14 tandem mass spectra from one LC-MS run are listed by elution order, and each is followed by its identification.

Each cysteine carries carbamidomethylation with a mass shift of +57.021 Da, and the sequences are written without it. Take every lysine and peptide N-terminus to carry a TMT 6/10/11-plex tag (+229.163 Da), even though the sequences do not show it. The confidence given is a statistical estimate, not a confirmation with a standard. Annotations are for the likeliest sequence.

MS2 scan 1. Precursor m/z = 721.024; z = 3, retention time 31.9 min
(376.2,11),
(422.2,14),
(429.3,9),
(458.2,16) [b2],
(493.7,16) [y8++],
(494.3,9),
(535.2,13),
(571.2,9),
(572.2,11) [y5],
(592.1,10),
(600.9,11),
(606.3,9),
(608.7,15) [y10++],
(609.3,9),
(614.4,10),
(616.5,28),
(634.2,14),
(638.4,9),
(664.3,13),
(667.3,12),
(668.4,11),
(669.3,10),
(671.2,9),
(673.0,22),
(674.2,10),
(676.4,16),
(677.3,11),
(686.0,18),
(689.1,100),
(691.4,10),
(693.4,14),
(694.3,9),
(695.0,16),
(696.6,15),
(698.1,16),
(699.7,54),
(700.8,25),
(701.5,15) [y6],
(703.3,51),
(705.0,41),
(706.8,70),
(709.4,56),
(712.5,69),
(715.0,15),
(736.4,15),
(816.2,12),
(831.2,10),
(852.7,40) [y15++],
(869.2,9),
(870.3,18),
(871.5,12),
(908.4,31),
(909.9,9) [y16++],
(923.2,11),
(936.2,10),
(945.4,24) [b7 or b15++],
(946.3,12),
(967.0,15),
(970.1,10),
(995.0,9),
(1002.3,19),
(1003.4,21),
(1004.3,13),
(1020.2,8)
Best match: IDGTAEETEEREQATPR [99%]
Modified residues: only the fixed ones | Chemical formula: C85[13C]4H146N25[15N]O36 | Matched intensity: 12% | Organism: Homo sapiens | Residues whose order the peaks leave open: G3-E7, T8-E9, E10-R11, Q13-R17

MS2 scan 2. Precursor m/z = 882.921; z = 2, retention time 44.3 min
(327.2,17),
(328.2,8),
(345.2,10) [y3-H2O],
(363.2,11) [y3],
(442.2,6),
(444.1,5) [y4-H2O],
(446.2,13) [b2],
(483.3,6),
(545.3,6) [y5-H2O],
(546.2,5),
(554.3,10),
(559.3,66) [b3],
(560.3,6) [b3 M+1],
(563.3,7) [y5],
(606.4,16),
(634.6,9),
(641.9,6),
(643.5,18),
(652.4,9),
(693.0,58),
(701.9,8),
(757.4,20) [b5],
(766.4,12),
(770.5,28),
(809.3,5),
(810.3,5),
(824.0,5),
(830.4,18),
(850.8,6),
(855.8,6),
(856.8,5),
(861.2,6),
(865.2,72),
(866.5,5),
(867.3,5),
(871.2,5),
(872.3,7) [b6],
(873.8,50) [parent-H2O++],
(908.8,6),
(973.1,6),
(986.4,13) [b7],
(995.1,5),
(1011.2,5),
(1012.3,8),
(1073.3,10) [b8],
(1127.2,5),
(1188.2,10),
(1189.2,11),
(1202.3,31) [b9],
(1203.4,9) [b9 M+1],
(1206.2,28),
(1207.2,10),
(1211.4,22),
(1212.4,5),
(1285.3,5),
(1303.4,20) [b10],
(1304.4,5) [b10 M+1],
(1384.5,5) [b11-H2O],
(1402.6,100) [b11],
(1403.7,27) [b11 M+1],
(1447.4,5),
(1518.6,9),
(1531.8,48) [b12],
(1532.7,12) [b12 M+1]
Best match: SELPTDNSETVENT [99%]
Modified residues: only the fixed ones | Chemical formula: C69[13C]4H118N17[15N]O32 | Matched intensity: 49% | Organism: Homo sapiens | Residues whose order the peaks leave open: S1-E2, P4-T5, N13-T14

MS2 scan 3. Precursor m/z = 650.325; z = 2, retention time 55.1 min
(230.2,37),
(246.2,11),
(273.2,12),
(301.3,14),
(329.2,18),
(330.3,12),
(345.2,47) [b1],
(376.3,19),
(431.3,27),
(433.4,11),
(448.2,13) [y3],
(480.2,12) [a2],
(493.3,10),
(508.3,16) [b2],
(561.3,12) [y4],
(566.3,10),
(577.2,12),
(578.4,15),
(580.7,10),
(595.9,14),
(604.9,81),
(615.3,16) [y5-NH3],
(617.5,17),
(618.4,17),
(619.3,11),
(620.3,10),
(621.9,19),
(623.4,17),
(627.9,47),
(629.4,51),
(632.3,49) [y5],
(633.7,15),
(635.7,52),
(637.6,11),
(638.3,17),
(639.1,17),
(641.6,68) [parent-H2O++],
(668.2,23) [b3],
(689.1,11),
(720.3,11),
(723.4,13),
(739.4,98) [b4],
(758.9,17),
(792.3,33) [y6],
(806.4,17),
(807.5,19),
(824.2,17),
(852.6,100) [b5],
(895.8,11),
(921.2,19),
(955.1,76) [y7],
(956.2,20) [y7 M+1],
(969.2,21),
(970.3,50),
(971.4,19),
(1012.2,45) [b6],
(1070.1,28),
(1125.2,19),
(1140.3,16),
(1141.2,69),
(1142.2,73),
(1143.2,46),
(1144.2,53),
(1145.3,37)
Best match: DYCAICLR [99%]
Modified residues: only the fixed ones | Chemical formula: C52[13C]4H91N14[15N]O16S2 | Matched intensity: 35% | Organism: Homo sapiens | Residues whose order the peaks leave open: L7-R8

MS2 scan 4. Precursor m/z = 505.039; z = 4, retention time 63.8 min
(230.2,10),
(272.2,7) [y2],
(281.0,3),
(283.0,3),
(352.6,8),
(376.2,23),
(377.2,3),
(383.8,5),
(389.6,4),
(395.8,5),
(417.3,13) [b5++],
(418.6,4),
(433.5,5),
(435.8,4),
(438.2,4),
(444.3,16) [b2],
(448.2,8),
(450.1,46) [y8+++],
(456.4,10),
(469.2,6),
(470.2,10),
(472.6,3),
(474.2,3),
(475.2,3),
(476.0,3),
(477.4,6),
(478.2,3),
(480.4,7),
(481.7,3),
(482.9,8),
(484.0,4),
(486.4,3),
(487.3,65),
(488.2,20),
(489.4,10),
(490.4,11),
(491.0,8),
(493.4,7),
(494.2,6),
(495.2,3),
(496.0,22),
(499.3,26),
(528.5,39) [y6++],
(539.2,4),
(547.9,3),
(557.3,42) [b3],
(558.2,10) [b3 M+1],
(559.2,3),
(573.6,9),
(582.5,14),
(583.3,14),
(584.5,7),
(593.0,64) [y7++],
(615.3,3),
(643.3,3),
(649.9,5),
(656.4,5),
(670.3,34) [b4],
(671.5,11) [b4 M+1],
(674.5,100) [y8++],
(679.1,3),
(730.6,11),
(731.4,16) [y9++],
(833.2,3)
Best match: TLLLYECEKHPR [99%]
Modified residues: only the fixed ones | Chemical formula: C85[13C]8H151N21[15N]2O24S | Matched intensity: 48% | Organism: Homo sapiens | Residues whose order the peaks leave open: T1-L2, C7-H10, P11-R12

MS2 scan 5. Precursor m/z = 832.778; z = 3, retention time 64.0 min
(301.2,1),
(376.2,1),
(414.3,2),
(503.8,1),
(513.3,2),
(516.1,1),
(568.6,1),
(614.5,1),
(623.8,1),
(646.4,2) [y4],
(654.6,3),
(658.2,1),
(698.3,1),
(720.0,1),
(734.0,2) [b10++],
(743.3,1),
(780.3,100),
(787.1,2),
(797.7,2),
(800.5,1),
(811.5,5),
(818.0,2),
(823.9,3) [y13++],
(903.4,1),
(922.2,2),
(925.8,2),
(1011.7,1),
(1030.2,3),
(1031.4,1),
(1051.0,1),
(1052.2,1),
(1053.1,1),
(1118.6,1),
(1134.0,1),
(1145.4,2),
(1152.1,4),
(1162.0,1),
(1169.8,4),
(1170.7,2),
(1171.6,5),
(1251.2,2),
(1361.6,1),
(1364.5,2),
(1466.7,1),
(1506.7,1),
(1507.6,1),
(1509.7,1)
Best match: YLTNEREPYAPGTEGNVK [90%]
Modified residues: only the fixed ones | Chemical formula: C105[13C]8H176N26[15N]2O35 | Matched intensity: 4% | Organism: Homo sapiens | Residues whose order the peaks leave open: Y1-E5, R6-A10, P11-E14, G15-K18

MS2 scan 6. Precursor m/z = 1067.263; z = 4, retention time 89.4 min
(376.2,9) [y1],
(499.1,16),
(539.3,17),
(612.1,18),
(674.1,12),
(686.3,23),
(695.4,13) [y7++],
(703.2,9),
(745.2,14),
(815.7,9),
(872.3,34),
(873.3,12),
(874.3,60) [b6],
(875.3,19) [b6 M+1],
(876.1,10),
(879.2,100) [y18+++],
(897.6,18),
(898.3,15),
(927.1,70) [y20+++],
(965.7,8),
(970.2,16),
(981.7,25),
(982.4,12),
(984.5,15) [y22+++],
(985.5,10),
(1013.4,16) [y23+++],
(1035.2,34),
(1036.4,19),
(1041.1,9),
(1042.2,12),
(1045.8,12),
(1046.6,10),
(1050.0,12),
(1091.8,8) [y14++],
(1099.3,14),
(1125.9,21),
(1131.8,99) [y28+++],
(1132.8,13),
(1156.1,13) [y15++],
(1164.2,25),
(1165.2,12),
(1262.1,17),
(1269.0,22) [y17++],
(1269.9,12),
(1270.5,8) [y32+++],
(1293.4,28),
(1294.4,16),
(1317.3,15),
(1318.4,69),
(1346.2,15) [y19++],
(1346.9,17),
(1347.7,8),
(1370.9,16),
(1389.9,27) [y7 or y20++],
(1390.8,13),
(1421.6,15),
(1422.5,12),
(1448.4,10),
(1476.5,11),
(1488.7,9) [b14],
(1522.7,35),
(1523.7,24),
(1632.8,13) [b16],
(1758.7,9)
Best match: EVSEAEPGGGSSGDSGPPEESGQEMMEEKEEIRK [90%]
Modified residues: only the fixed ones | Chemical formula: C167[13C]12H288N43[15N]3O69S2 | Matched intensity: 39% | Organism: Homo sapiens | Residues whose order the peaks leave open: E1-V2, S3-E6, P7-S11, G13-D14, P18-E19, S21-E27, E28-R33

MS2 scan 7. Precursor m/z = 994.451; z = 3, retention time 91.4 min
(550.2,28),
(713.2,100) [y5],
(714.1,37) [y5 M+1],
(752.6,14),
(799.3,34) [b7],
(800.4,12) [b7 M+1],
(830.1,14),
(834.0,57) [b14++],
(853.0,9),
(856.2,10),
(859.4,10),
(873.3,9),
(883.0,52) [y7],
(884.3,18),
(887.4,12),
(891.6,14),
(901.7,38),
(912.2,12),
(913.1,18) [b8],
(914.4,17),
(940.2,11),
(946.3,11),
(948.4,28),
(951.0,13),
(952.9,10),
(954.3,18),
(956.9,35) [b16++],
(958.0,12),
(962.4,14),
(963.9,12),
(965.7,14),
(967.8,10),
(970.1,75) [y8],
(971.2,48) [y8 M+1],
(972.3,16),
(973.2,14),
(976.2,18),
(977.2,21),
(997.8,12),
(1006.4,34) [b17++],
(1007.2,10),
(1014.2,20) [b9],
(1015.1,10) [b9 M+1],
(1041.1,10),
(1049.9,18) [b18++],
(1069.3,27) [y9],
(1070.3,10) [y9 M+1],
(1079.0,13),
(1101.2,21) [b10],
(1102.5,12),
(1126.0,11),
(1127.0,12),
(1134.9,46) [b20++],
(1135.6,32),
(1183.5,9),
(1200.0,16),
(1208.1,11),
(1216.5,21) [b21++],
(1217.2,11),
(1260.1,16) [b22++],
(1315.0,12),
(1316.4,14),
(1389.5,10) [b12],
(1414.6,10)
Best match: AAGPSSVNTSCQNYDMVSGIYSCQR [90%]
Modified residues: only the fixed ones | Chemical formula: C119[13C]4H194N35[15N]O44S3 | Matched intensity: 53% | Organism: Homo sapiens | Residues whose order the peaks leave open: A1-V7, C11-Q12, N13-Y14, D15-M16, G19-I20, C23-R25

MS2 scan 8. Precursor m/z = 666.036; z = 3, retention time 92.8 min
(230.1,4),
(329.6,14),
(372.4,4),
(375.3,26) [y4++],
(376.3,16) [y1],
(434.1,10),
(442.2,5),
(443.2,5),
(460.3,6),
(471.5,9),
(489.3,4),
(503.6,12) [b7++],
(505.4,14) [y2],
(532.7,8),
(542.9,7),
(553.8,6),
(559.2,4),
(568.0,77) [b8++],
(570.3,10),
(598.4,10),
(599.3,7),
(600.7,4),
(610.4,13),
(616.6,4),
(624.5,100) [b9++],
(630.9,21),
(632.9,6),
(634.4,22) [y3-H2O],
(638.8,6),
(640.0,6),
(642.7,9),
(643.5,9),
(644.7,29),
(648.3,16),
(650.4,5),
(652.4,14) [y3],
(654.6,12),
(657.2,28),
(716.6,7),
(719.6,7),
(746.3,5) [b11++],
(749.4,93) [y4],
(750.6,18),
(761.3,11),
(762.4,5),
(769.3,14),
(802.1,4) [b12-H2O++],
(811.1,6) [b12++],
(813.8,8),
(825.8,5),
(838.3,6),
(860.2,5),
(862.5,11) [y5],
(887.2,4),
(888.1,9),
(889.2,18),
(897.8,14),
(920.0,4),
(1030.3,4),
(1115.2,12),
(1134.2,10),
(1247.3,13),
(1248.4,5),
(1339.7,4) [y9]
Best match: RGVDYNAEIPFEK [99%]
Modified residues: only the fixed ones | Chemical formula: C85[13C]8H144N20[15N]2O26 | Matched intensity: 47% | Organism: Homo sapiens | Residues whose order the peaks leave open: R1-D4, Y5-A7

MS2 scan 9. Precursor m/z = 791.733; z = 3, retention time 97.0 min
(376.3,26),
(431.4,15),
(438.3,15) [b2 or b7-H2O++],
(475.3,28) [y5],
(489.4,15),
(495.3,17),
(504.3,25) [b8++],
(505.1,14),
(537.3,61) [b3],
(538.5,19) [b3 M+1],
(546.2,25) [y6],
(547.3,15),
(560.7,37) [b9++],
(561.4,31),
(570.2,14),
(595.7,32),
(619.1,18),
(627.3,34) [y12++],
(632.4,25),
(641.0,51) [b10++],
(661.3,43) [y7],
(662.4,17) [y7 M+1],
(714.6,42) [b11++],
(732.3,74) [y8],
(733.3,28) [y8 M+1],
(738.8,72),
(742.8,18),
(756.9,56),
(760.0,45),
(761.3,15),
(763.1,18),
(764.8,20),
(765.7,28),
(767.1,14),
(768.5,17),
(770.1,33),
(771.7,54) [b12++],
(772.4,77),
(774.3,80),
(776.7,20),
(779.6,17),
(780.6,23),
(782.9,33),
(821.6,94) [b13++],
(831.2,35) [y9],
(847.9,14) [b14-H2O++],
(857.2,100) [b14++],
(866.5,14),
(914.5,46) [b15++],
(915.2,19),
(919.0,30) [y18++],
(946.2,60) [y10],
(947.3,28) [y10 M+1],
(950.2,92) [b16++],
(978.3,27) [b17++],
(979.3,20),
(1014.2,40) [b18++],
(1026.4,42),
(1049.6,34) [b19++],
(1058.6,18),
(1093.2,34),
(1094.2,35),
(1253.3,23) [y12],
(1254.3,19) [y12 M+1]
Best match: HAVPSATNLCFDVADAGAATR [99%]
Modified residues: only the fixed ones | Chemical formula: C98[13C]4H162N29[15N]O33S | Matched intensity: 55% | Organism: Homo sapiens | Residues whose order the peaks leave open: H1-V3, P4-N8, T20-R21

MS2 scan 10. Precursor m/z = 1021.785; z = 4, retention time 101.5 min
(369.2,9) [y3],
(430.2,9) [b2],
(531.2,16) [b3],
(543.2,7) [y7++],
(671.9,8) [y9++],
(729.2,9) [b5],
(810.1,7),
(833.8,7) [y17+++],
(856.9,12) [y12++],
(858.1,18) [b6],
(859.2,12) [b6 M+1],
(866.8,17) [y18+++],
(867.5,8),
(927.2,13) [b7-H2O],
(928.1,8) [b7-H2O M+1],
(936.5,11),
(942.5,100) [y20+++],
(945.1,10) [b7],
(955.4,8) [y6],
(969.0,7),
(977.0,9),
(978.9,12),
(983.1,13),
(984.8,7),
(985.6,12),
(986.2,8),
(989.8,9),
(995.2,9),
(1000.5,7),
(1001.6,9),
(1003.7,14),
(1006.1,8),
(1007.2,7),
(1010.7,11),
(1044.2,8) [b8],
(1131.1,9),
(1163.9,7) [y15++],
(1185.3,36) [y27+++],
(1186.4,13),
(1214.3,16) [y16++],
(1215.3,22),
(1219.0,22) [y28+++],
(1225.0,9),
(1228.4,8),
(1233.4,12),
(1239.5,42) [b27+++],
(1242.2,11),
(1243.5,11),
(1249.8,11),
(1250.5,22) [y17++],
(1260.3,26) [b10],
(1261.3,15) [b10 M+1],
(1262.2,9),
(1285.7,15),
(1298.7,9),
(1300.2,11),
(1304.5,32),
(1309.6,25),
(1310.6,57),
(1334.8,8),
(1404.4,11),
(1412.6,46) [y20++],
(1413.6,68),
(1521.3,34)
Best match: AETPTESVSEPEVATKQELQEEEEQTKPPR [99%]
Modified residues: only the fixed ones | Chemical formula: C166[13C]12H290N41[15N]3O64 | Matched intensity: 48% | Organism: Homo sapiens | Residues whose order the peaks leave open: A1-E2, P4-T5, S9-E10, P11-E12, K16-E18, L19-E21, Q25-K27, P28-R30

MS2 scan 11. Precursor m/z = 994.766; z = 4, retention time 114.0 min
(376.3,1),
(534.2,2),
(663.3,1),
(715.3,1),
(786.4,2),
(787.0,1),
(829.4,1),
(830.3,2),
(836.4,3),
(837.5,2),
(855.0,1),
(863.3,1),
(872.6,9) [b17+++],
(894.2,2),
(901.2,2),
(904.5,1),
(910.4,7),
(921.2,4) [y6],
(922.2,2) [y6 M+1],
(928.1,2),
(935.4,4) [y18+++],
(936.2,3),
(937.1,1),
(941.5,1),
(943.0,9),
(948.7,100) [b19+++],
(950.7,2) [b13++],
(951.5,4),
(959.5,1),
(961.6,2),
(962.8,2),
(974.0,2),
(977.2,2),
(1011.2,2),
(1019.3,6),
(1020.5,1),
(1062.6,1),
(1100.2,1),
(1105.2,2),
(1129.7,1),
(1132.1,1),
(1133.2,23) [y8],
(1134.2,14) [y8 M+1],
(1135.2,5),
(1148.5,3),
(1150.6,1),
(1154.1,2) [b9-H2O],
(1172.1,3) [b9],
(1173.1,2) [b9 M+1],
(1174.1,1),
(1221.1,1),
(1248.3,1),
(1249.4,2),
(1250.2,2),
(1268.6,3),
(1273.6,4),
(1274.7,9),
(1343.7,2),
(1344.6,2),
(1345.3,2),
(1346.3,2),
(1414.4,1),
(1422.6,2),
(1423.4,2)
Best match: SGPNTQNEDIEKEVKEEIDPDEEESAK [99%]
Modified residues: only the fixed ones | Chemical formula: C157[13C]16H279N37[15N]4O64 | Matched intensity: 57% | Organism: Homo sapiens | Residues whose order the peaks leave open: S1-D9, I10-E13, V14-E17, I18-D19, P20-D21, E22-K27

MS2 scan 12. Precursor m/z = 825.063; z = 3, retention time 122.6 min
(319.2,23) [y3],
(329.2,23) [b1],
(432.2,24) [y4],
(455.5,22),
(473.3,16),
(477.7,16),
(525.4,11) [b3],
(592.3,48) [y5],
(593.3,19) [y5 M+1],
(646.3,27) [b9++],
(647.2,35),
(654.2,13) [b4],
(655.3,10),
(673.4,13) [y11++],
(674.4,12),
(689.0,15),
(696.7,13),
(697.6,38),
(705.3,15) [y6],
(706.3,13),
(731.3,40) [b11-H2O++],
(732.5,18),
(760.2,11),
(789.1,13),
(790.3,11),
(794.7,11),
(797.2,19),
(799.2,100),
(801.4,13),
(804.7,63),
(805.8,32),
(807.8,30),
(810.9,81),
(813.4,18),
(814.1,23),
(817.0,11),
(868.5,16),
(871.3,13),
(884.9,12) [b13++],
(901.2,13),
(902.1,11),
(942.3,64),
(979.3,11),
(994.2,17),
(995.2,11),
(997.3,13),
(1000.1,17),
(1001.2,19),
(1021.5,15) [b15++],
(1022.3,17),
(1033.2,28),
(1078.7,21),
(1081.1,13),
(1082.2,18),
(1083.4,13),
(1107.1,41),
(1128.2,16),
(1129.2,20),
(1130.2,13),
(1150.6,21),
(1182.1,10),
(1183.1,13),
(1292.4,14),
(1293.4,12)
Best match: VPVESCVQYTSCELCLGSR [90%]
Modified residues: only the fixed ones | Chemical formula: C100[13C]4H170N27[15N]O35S3 | Matched intensity: 20% | Organism: Homo sapiens | Residues whose order the peaks leave open: P2-V3, S5-Q8, T10-E13, G17-R19

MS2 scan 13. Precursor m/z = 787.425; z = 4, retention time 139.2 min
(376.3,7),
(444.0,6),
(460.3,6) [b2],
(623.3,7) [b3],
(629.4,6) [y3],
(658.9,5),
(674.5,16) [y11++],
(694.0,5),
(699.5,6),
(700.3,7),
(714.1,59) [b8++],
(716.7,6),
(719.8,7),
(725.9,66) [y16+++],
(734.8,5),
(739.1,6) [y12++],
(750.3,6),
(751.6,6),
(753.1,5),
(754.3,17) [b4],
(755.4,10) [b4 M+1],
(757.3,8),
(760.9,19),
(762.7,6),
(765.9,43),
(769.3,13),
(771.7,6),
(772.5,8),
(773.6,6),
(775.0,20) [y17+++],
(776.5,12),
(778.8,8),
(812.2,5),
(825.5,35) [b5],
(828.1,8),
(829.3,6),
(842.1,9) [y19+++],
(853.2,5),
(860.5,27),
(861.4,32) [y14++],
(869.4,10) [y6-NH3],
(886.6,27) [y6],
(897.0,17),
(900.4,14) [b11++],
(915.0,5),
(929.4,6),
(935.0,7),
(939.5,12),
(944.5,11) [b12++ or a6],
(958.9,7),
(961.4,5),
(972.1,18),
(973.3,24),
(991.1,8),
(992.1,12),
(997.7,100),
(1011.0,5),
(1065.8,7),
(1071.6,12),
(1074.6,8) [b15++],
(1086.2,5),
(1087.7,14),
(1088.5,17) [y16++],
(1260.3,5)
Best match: TEYMAFPKPFESSSSIGAEKPR [99%]
Modified residues: only the fixed ones | Chemical formula: C134[13C]12H227N30[15N]3O41S | Matched intensity: 42% | Organism: Homo sapiens | Residues whose order the peaks leave open: T1-E2, P7-K8, P9-F10, G17-E19, K20-R22

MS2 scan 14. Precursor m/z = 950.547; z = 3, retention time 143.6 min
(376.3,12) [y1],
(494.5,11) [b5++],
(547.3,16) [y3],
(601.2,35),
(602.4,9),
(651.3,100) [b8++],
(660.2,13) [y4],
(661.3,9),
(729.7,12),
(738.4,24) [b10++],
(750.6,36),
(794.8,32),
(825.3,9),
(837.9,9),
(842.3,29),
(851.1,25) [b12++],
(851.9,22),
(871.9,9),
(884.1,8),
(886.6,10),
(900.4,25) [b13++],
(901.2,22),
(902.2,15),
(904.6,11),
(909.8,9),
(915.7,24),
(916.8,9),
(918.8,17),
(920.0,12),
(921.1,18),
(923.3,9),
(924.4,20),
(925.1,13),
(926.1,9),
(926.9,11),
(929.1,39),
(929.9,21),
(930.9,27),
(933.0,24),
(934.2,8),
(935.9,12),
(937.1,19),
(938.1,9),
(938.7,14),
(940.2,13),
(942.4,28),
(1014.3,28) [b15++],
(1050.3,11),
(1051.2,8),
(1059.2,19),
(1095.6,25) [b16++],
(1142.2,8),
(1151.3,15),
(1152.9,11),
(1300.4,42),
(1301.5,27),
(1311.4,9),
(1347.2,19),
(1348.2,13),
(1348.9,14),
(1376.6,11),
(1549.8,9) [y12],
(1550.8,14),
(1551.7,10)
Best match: TVLSKPTDSSPEVINYLGNK [99%]
Modified residues: only the fixed ones | Chemical formula: C119[13C]12H216N27[15N]3O39 | Matched intensity: 25% | Organism: Homo sapiens | Residues whose order the peaks leave open: T1-K5, P6-D8, P11-E12, I14-N15, G18-N19

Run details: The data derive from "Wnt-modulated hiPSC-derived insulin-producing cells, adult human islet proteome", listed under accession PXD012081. Biological source: Homo sapiens. Recorded for this sample: run type: fraction series; material: hiPSC-derived pancreatic endocrine cells and adult pancreatic islets (mixed in TMT pool); extract: basic pH reversed-phase peptide fraction. The proteins were cleaved with trypsin. Acquired on Orbitrap Fusion with CID. Expect fragment mass errors of up to 0.5 m/z.